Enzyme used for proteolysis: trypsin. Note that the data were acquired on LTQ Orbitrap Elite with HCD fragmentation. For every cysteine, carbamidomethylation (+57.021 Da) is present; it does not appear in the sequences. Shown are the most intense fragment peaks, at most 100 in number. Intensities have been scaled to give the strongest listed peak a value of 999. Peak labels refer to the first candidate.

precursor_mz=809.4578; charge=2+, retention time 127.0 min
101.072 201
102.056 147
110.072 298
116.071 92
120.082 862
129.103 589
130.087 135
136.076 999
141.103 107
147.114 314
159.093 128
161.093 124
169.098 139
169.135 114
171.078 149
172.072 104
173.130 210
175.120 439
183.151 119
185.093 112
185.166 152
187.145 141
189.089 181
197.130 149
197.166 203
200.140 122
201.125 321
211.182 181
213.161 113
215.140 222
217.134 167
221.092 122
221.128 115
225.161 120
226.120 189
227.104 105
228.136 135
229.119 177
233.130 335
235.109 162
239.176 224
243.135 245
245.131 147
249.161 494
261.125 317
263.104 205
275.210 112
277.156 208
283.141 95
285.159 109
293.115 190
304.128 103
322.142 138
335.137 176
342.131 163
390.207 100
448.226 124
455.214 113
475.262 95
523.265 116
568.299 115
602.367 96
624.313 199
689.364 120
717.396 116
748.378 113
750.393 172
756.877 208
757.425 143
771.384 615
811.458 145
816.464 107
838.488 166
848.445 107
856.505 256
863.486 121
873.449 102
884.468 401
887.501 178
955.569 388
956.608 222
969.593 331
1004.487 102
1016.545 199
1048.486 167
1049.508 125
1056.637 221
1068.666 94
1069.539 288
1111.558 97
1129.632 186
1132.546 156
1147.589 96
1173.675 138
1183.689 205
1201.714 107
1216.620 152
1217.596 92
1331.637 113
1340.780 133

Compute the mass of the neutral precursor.
1616.901 Da [(m/z − 1.00728) × 2].

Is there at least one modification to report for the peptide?
None.

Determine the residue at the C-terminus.
Arginine, i.e. R.

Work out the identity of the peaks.
| m/z | ion |
|---|---|
| 175.120 | y1 +R |
| 757.425 | y7 |
| 856.505 | y8 +V |
| 969.593 | y9 +L |
| 1068.666 | y10 +V |
| 1183.689 | y11 +D |
| 221.092 | b2 +YG |
| 322.142 | b3 +T |
| 304.128 | b3-H2O |
| 136.076 | Imm-Y |

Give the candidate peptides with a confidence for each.
YGTIDVLVNNAGILR, probability 99%
Likely also present: DIPYLEAVDTNVIR (2+, m/z 809.43): b2 229.119, y5 602.367, y6 717.396, y7 816.464, y8 887.501, y9 1016.545, y10 1129.632